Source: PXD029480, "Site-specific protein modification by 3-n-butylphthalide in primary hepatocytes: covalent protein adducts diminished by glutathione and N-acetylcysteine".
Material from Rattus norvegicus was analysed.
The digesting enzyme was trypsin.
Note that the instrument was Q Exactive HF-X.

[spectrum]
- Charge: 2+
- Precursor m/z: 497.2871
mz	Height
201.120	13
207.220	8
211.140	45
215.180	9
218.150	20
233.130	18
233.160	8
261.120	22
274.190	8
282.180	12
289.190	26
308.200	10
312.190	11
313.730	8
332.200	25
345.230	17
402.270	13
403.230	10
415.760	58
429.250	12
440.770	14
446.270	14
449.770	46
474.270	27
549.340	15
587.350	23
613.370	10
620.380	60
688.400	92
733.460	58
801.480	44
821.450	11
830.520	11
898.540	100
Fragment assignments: y2 218.15, y3 289.19, y4 402.27, y5 549.34, y6 620.38, y7 733.46, y8 830.52, y8++ 415.76, b2 261.12, y2-NH3 201.12, a2 233.13, int. PLA 282.18, int. PLAF 429.25, int. PLAFIA 613.37
Sequence: YPLAFIAAK
Certainty: 0.90
Formula: C50H76N10O11 | Calculated monoisotopic mass: 992.5695 Da | Precursor mass error: -9.9 ppm | Share of listed intensity explained: 40% | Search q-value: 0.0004 | Source protein: Carbamoyl-phosphate synthase [ammonia], mitochondrial (Cps1, P07756) | Residues: 732-740 | Peptide ends: one end was not made by the enzyme